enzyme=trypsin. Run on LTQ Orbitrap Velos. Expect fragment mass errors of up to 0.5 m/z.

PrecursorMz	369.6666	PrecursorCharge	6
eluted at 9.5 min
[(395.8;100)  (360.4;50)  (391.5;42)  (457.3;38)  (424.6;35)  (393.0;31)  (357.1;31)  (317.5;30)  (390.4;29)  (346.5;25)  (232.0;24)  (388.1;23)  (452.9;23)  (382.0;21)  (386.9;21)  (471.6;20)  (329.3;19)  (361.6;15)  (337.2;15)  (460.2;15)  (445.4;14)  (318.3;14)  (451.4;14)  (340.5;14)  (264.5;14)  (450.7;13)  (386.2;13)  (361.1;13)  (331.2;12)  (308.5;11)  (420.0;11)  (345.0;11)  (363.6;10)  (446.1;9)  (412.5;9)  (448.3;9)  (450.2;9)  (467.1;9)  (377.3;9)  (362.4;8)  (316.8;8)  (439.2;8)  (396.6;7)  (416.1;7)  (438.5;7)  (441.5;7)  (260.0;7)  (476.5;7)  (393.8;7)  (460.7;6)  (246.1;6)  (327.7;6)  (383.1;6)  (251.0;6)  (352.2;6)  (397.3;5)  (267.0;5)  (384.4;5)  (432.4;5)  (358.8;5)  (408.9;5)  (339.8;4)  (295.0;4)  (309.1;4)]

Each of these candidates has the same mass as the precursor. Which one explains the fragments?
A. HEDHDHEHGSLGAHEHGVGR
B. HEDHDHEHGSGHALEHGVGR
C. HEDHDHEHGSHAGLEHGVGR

A, HEDHDHEHGSLGAHEHGVGR.

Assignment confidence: 99%
Identified fragments: 232.0: y_2, 331.2: y_3, 388.1: y_4, 393.0: y_12 3+, 267.0: b_2, 382.0: b_3, 383.1: b_3 isotope